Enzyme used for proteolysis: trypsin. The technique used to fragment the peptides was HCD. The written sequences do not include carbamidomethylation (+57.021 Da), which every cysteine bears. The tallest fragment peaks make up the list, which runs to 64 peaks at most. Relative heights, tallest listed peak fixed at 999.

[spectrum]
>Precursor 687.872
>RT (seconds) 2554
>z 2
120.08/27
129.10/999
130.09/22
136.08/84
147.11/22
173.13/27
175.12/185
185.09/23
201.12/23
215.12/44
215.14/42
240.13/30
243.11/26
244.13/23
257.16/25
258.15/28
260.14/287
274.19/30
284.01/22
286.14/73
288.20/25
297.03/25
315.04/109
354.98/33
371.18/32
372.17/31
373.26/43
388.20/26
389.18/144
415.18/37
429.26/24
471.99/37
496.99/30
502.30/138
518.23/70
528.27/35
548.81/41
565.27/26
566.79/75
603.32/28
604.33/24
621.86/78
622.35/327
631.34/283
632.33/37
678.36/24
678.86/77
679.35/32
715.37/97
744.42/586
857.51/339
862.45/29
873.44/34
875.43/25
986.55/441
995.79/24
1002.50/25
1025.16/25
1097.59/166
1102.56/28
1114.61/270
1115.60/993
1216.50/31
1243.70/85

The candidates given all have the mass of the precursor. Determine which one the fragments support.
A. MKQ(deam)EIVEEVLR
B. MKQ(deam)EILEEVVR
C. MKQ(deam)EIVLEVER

B
Matched b and y ions by option: 12 for A, 17 for B and 11 for C.

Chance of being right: 0.99
Peak identities:
mz,ion
175.12,y(1)
243.11,b(2)-17
257.16,y(2)-17
258.15,internal KQ(deam)
260.14,b(2)
274.19,y(2)
371.18,b(3)-18
372.17,internal Q(deam)EI
373.26,y(3)
389.18,b(3)
429.26,y(7)(2+)
502.30,y(4)
518.23,b(4)
622.35,y(10)(2+)
631.34,y(5)
678.86,parent-18(2+)
679.35,parent-17(2+)
744.42,y(6)
857.51,y(7)
873.44,b(7)
986.55,y(8)
1002.50,b(8)
1097.59,y(9)-18
1115.60,y(9)
1243.70,y(10)